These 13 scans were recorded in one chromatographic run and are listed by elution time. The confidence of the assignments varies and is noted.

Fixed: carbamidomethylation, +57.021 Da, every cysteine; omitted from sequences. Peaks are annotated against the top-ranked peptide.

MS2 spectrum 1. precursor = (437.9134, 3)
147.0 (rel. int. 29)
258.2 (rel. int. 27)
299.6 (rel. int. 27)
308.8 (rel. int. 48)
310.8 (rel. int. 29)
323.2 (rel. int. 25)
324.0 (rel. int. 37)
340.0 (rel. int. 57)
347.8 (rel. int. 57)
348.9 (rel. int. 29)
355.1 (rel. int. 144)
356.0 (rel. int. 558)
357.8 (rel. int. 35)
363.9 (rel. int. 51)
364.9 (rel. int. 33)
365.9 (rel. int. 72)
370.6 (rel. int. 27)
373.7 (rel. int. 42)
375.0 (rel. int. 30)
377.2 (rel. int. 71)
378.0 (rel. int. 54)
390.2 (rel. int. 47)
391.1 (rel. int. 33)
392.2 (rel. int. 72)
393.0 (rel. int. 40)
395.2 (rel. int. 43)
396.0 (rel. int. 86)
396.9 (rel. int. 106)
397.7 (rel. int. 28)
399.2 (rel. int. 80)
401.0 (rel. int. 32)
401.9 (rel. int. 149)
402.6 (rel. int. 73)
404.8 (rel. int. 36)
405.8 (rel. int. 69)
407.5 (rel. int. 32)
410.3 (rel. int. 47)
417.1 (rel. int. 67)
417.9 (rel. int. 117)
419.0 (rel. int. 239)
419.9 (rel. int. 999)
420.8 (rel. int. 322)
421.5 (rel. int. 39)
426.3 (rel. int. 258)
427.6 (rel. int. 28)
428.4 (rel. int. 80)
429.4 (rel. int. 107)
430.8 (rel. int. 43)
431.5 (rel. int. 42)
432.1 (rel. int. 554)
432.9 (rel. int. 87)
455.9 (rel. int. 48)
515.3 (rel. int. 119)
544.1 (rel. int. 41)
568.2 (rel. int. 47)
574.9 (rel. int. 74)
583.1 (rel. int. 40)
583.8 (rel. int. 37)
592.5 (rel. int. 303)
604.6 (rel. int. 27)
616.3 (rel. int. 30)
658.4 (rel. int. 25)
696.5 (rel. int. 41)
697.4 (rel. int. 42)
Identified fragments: 432.1 (precursor-H2O^3+) | 592.5 (y12^2+) | 515.3 (y5) | 417.9 (y4) | 568.2 (b6) | 696.5 (b7) | 616.3 (y6)
Leading candidate: KPAAAEKTPAAEK
How sure: tentative, 45%

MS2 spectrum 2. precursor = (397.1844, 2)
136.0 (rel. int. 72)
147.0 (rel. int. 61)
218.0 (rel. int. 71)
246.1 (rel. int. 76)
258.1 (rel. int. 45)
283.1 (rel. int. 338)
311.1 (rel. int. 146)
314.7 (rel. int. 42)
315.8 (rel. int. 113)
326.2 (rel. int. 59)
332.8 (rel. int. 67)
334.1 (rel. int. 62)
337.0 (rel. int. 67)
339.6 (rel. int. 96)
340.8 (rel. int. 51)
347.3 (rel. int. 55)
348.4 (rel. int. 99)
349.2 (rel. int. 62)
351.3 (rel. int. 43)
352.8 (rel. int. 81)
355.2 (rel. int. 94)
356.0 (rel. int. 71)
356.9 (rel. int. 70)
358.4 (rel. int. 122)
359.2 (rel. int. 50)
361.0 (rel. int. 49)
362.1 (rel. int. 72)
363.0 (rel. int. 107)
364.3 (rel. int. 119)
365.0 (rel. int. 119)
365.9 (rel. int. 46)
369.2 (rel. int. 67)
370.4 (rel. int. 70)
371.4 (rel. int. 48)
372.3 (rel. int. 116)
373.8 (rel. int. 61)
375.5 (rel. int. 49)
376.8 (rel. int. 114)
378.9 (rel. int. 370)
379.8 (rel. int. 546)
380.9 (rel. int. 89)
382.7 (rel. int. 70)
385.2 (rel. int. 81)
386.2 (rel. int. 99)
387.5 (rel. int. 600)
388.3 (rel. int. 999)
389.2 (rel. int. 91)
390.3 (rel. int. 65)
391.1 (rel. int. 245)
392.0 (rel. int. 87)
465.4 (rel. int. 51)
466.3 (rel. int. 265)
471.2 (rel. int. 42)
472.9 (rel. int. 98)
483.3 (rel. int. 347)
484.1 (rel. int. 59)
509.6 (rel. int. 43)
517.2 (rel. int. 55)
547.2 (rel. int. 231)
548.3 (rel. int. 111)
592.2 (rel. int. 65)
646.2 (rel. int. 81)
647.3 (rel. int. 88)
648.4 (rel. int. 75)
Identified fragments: no ion series assigned
Leading candidate: unidentified

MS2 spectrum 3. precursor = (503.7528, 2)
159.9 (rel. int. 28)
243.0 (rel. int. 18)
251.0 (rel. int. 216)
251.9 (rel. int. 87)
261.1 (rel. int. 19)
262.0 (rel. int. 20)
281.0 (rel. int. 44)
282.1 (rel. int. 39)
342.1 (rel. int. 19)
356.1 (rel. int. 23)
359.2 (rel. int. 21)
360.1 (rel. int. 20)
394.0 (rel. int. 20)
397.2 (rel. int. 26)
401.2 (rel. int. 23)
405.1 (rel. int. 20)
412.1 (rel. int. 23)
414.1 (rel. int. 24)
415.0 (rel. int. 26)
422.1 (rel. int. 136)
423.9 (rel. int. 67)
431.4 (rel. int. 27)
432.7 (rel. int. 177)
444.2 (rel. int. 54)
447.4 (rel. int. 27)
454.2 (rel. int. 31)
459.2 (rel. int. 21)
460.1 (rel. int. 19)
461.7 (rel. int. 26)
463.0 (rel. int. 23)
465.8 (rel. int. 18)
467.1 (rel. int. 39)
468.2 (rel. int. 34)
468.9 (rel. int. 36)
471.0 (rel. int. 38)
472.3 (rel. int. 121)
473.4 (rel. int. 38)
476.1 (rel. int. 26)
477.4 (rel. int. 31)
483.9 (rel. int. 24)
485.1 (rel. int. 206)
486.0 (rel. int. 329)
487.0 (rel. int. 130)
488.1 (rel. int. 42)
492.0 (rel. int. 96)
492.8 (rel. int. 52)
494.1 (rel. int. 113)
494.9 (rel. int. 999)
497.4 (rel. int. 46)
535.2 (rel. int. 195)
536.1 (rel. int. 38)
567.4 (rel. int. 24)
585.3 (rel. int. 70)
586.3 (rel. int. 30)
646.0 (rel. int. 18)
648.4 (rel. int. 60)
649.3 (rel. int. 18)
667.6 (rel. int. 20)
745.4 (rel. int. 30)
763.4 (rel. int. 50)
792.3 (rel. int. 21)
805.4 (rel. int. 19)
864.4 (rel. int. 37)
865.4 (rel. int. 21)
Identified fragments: 494.9 (precursor-H2O^2+) | 535.2 (y4) | 432.7 (y7^2+) | 422.1 (y3) | 472.3 (b5) | 585.3 (b6) | 648.4 (y5) | 763.4 (y6) | 536.1 (y4 M+1) | 473.4 (b5 M+1) | 864.4 (y7) | 454.2 (b5-H2O) | 586.3 (b6 M+1) | 567.4 (b6-H2O) | 359.2 (b4) | 865.4 (y7 M+1) | 262.0 (y2) | 649.3 (y5 M+1)
Leading candidate: AATDIICSR
How sure: firm, 98%
Intensity explained: 47%
Backbone bonds with an ion: 6 of 8
Stretches of unproven order: S8-R9

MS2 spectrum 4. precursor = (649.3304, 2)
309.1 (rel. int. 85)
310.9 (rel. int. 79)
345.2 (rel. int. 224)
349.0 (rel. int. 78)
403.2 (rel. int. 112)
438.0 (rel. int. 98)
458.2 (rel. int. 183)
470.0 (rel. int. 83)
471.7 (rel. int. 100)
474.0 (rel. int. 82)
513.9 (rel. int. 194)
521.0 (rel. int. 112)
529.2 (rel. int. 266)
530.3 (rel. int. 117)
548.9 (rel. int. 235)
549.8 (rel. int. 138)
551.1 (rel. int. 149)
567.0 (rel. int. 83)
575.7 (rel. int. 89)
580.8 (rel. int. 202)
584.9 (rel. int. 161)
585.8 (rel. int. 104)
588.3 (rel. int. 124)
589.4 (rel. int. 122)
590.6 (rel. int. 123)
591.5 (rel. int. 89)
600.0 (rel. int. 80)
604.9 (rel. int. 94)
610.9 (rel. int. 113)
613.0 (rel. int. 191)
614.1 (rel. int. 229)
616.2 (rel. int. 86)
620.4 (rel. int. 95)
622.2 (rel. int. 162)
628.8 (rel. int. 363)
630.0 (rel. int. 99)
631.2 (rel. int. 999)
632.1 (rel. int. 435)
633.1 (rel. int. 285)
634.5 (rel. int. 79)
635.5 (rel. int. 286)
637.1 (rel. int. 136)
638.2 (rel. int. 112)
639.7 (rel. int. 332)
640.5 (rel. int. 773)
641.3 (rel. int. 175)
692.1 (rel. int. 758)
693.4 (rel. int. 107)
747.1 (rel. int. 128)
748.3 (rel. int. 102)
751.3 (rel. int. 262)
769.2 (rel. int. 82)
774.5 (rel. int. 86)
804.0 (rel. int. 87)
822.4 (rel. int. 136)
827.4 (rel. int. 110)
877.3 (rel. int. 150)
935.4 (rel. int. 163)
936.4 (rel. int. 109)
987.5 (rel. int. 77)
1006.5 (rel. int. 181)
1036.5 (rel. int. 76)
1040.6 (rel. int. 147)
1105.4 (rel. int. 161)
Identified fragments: 640.5 (precursor-H2O^2+) | 692.1 (y6) | 529.2 (y5) | 751.3 (b6-H2O) | 345.2 (y3) | 458.2 (y4) | 935.4 (b8-H2O) | 584.9 (y10^2+) | 1105.4 (b10-H2O) | 877.3 (y8) | 1040.6 (y9) | 530.3 (y5 M+1) | 521.0 (y9^2+) | 936.4 (b8-H2O M+1) | 769.2 (b6)
Leading candidate: EQYGQYALAVR
How sure: firm, 98%
Intensity explained: 32%
Backbone bonds with an ion: 7 of 10
Stretches of unproven order: G4-Q5, A9-R11

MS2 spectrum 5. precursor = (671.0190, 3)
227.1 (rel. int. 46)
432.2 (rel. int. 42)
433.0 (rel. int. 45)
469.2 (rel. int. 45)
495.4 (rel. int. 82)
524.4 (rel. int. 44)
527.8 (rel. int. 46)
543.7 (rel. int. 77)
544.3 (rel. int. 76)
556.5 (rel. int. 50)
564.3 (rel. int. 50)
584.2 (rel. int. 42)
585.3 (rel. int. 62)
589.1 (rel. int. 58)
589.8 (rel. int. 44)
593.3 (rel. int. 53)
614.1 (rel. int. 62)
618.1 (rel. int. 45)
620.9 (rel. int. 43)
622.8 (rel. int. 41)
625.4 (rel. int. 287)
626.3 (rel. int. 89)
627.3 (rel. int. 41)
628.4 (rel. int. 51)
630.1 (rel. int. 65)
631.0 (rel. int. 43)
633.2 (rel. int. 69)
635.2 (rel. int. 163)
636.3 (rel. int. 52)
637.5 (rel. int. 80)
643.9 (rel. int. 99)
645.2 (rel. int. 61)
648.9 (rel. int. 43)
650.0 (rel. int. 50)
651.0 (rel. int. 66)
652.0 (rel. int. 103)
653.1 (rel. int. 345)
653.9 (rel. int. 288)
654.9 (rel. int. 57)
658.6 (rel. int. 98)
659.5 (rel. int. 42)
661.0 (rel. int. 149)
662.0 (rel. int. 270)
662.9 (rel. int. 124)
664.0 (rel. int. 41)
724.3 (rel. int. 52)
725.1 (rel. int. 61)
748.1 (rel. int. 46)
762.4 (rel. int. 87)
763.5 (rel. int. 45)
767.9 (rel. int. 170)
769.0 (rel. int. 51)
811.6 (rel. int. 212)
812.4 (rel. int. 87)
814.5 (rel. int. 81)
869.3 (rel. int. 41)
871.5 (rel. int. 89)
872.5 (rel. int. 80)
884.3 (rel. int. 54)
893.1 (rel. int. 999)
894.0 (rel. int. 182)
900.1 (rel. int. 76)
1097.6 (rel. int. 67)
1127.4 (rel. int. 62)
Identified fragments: 893.1 (y15^2+) | 625.4 (y10^2+) | 811.6 (y14^2+) | 767.9 (y13^2+) | 762.4 (b7) | 495.4 (y8^2+) | 637.5 (b11^2+) | 724.3 (y12^2+) | 564.3 (b5) | 227.1 (b2) | 763.5 (b7 M+1)
Leading candidate: ILYSSVVYPHNYGFVPR
How sure: good, 95%
Intensity explained: 33%
Backbone bonds with an ion: 7 of 16
Stretches of unproven order: Y8-P9, H10-N11, Y12-R17

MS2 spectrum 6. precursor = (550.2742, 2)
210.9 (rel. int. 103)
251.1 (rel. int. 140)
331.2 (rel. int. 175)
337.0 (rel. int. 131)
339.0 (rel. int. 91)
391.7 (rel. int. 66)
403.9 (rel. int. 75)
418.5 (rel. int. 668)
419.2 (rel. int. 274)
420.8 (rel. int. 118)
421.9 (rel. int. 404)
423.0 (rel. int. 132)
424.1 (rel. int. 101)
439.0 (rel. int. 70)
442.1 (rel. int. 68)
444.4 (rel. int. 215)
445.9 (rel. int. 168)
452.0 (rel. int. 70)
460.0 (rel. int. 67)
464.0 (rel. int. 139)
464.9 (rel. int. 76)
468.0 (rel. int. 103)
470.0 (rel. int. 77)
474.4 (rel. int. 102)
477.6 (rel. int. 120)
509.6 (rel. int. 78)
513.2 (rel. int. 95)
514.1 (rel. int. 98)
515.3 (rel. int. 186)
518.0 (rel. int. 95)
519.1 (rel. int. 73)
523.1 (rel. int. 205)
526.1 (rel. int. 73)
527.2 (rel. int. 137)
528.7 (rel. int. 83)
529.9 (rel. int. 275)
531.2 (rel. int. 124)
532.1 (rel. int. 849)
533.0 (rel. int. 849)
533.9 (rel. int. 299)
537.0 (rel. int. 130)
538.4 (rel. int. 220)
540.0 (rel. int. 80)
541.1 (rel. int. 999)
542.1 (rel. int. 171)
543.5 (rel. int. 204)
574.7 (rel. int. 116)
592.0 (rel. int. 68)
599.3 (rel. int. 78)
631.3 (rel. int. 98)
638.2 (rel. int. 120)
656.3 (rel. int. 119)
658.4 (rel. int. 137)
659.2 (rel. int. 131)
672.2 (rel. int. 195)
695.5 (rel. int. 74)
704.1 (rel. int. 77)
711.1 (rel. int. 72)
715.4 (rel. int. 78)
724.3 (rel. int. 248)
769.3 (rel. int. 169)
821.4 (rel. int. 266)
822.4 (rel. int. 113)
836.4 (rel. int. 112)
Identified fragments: 541.1 (precursor-H2O^2+) | 821.4 (y7) | 444.4 (y4) | 543.5 (y5) | 331.2 (y3) | 769.3 (b6) | 251.1 (a2) | 658.4 (y6) | 638.2 (b5-H2O) | 656.3 (b5) | 822.4 (y7 M+1) | 442.1 (b3)
Leading candidate: DYYDVLGVR
How sure: good, 85%
Intensity explained: 24%
Backbone bonds with an ion: 5 of 8
Stretches of unproven order: D1-Y2, G7-R9

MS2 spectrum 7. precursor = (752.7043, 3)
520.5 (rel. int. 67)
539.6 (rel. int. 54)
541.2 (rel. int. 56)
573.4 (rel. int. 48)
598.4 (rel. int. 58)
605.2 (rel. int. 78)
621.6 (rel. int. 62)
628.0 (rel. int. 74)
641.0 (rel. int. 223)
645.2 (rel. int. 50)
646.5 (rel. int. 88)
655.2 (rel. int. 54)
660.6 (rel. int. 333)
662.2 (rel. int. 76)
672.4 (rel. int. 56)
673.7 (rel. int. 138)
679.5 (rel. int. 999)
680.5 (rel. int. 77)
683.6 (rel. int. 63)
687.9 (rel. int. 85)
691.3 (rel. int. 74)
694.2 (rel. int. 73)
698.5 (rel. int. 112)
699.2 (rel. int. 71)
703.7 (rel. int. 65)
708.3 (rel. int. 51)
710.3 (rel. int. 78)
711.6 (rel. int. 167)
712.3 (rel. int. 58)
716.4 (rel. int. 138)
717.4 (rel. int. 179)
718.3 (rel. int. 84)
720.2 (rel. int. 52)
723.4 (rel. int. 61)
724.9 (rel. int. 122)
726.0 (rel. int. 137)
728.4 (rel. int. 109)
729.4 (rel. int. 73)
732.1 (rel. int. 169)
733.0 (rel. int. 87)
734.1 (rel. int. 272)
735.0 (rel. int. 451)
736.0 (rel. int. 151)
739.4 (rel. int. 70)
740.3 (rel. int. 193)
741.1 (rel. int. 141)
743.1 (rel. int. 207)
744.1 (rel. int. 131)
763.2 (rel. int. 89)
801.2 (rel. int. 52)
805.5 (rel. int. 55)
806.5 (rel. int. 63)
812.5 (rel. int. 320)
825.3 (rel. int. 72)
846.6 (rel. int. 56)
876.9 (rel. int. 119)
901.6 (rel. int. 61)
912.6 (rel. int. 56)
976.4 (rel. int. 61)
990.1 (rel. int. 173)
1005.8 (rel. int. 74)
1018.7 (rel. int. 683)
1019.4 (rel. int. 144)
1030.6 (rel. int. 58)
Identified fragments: 679.5 (y19^3+) | 1018.7 (y19^2+) | 660.6 (y18^3+) | 812.5 (y15^2+) | 641.0 (y12^2+) | 990.1 (y18^2+) | 732.1 (b7) | 876.9 (y16^2+) | 698.5 (y13^2+) | 763.2 (y14^2+) | 733.0 (b7 M+1) | 976.4 (b9) | 901.6 (y9) | 1030.6 (y10) | 573.4 (y5)
Leading candidate: GYGPEEVEDLHEGASLVEVVK
How sure: good, 95%
Intensity explained: 42%
Backbone bonds with an ion: 10 of 20
Stretches of unproven order: G1-Y2, P4-E5, L10-H11, G13-L16, V17-K21

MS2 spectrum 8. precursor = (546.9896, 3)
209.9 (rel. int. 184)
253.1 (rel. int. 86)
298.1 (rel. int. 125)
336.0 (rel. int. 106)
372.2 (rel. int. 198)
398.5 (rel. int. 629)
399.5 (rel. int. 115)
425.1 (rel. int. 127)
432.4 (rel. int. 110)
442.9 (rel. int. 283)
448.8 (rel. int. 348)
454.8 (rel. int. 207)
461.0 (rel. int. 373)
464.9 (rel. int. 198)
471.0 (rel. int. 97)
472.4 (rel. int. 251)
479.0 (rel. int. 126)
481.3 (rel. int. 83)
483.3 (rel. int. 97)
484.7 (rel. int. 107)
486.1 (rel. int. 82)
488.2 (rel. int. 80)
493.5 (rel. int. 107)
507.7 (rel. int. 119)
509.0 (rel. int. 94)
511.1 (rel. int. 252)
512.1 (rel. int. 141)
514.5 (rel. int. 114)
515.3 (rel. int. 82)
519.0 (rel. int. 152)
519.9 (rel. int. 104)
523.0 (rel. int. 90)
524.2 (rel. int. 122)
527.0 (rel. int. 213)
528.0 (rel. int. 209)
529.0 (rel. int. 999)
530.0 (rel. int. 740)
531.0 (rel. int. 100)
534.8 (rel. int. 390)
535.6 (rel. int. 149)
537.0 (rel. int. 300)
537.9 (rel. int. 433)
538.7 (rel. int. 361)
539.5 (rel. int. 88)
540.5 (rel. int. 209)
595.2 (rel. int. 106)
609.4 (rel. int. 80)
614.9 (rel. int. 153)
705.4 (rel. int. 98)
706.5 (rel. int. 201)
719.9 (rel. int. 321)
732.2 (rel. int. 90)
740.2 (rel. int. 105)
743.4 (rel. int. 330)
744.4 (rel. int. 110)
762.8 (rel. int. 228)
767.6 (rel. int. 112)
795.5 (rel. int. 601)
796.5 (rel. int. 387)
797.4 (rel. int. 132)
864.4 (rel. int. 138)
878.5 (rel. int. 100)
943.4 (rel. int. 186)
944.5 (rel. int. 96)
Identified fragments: no ion series assigned
Leading candidate: not identified

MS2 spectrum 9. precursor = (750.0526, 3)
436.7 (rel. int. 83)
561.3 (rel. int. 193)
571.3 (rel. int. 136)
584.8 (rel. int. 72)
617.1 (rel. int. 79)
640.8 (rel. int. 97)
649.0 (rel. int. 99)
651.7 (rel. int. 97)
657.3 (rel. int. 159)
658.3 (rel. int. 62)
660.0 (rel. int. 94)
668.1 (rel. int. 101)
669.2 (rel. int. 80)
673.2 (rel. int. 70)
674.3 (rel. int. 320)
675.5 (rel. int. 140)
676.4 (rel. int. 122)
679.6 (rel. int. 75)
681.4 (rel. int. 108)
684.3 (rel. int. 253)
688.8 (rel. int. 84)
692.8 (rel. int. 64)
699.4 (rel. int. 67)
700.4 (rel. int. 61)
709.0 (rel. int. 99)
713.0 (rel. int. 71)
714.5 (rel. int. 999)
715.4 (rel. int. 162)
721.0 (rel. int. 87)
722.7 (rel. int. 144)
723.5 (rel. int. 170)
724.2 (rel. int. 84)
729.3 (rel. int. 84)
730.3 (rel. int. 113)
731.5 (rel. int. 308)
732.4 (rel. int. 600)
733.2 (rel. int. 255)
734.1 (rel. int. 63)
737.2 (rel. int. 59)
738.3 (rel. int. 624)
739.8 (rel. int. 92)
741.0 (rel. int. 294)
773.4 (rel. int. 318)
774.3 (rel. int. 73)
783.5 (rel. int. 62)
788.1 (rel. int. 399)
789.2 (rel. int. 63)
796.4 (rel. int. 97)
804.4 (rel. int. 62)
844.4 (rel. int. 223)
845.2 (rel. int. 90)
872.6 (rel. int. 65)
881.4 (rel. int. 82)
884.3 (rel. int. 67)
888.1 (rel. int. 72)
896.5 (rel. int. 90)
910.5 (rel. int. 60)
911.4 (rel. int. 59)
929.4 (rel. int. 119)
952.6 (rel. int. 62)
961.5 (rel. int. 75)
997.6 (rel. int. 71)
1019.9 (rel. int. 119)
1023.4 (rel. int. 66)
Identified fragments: 738.3 (b14^2+) | 788.1 (b15^2+) | 674.3 (y6) | 773.4 (y7) | 561.3 (y5) | 657.3 (b6 or y6-NH3) | 722.7 (y14^2+) | 796.4 (y15^2+) | 896.5 (y17^2+) | 688.8 (b13^2+) | 774.3 (y7 M+1) | 872.6 (y8) | 804.4 (b7)
Leading candidate: TLLESIFNNTGGEVVIDQNGK
How sure: tentative, 45%
Other candidates: TLLESIFNNTGGEVVINQDGK, tentative, 45%

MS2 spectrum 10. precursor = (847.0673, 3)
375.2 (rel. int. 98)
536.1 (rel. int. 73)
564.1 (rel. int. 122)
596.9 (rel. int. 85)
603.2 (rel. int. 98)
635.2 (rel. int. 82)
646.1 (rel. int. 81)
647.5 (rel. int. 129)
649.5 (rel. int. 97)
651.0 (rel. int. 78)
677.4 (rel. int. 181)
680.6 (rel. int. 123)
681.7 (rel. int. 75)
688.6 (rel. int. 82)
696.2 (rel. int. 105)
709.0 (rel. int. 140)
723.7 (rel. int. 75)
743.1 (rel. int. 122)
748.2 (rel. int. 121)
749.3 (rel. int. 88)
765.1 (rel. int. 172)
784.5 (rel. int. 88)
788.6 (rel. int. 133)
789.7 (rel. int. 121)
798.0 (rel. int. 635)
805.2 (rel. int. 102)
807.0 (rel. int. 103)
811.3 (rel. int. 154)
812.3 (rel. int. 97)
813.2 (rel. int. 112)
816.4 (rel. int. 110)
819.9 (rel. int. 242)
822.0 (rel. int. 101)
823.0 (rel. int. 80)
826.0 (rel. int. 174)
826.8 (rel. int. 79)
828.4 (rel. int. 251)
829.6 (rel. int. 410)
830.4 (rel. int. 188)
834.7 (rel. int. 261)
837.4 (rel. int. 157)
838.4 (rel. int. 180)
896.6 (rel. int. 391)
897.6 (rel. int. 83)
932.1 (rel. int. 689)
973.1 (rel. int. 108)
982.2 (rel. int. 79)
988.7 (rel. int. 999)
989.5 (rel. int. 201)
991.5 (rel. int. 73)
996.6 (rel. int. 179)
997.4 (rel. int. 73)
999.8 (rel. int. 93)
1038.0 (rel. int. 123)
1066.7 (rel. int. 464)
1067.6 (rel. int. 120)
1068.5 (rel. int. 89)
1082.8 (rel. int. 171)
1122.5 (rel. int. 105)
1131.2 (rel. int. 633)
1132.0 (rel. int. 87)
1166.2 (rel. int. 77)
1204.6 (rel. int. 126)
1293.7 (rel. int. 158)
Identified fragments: 988.7 (y17^2+) | 932.1 (y16^2+) | 1131.2 (y20^2+) | 1066.7 (y19^2+) | 896.6 (y15^2+) | 677.4 (b6) | 1204.6 (y21^2+) | 1038.0 (y18^2+) | 564.1 (b5) | 822.0 (b15^2+) | 375.2 (y3) | 603.2 (y5) | 536.1 (a5)
Leading candidate: MFEGVIATSYNEGDKFFIDPMK
How sure: good, 90%
Intensity explained: 37%
Backbone bonds with an ion: 10 of 21
Stretches of unproven order: T8-K15, I18-D19, P20-K22

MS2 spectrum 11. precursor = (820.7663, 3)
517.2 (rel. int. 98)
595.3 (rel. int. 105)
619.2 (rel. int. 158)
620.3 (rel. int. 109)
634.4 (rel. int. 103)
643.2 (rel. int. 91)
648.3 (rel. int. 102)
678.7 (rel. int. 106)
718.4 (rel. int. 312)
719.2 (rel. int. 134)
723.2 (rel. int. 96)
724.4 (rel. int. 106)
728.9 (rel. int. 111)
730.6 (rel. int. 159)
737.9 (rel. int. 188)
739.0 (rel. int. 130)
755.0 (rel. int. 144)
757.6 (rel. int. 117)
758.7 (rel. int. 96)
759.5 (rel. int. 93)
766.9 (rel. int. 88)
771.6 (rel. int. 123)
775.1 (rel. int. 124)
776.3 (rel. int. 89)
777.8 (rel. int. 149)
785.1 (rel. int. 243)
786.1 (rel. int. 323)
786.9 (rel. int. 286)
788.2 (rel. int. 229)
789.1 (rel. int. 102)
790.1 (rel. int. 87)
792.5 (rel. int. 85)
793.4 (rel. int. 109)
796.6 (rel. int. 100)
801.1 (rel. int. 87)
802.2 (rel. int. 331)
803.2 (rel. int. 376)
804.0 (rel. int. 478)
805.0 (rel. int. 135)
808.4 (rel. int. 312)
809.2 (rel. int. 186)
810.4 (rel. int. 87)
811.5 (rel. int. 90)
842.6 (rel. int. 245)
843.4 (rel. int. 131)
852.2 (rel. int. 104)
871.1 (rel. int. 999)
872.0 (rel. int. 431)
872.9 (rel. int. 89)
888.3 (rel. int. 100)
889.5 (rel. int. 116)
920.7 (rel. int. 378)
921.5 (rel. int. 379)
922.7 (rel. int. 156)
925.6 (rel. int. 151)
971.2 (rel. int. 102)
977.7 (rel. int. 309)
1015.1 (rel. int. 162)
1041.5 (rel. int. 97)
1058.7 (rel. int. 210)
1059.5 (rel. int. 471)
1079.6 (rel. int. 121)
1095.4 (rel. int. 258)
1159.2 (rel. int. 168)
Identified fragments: 1015.1 (b17^2+) | 925.6 (y15^2+) | 724.4 (y5 or b6) | 595.3 (y4) | 852.2 (y6) | 634.4 (b11^2+)
Leading candidate: LRDEPLFLVLAQNVQEYQER
How sure: speculative, 35%

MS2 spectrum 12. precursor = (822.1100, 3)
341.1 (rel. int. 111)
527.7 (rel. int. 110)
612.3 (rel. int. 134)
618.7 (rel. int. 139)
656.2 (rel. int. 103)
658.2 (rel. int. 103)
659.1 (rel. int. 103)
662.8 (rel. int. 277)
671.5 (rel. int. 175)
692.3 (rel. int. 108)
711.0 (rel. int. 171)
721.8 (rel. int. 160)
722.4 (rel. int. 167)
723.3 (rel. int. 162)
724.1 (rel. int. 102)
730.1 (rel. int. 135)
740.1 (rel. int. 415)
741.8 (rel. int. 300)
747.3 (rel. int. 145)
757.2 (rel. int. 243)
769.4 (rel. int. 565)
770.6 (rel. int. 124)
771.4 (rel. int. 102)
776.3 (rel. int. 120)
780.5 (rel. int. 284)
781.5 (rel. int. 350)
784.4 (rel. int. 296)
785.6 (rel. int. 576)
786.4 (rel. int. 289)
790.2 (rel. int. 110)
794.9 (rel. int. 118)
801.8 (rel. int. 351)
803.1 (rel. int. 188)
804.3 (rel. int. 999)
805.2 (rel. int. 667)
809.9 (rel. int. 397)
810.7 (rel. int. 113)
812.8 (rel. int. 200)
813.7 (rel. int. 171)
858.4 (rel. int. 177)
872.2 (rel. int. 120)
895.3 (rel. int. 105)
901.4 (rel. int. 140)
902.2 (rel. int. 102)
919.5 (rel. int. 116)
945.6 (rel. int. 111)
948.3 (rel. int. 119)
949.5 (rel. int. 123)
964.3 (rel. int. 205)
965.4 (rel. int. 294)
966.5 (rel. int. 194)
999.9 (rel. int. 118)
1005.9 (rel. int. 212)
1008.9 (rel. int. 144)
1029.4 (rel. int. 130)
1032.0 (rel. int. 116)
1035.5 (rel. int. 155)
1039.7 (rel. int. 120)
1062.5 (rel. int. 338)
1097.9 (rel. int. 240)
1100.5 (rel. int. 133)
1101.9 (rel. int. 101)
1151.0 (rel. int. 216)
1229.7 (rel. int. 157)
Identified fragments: 769.4 (b8) | 1062.5 (b22^2+) | 780.5 (y8) | 1005.9 (b21^2+) | 1229.7 (b12) | 618.7 (y13^2+) | 1100.5 (b11) | 1029.4 (b10) | 770.6 (b8 M+1) | 949.5 (b20^2+) | 1039.7 (y11) | 919.5 (y19^2+) | 341.1 (y3)
Leading candidate: EGPETIAAFIAEPVMGAGGVILPPK
How sure: fair, 65%
Other candidates: EGPETIAAFIAEPVMGAGGVIIPPK, speculative, 20%

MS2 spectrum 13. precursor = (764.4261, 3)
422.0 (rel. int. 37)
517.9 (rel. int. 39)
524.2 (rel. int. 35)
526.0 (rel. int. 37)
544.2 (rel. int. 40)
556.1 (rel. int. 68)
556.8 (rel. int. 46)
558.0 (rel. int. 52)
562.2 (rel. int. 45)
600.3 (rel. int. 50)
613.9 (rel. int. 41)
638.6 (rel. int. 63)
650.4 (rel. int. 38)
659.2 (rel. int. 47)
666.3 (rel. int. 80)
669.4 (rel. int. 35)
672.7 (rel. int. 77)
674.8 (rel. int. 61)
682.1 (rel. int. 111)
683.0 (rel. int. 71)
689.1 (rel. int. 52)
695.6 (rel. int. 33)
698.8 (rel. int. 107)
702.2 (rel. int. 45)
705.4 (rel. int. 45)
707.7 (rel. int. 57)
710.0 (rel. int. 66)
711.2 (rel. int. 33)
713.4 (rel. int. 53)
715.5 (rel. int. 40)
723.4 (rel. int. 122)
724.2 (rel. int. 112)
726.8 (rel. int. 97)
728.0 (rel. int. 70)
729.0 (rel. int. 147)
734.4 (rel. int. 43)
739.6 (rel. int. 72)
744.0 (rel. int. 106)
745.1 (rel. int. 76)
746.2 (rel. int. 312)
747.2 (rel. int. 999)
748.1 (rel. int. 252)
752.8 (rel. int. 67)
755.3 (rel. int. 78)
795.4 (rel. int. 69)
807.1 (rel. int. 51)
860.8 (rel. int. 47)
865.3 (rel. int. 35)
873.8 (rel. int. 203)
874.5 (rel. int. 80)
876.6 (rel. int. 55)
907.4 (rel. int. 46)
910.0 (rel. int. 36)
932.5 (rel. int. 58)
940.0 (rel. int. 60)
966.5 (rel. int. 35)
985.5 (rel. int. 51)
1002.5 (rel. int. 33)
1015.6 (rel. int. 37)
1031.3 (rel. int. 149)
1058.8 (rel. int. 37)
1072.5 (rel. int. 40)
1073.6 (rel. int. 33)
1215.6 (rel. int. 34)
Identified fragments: no ion series assigned
Leading candidate: none found

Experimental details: Only two runs are present: one labelled as a control and one labelled 'PDSSalt', probably a salt treatment or a different sample type. Proteolysis was carried out with trypsin. The experiment used CID for fragmentation. The fragment scans are low resolution (about ±0.5 m/z).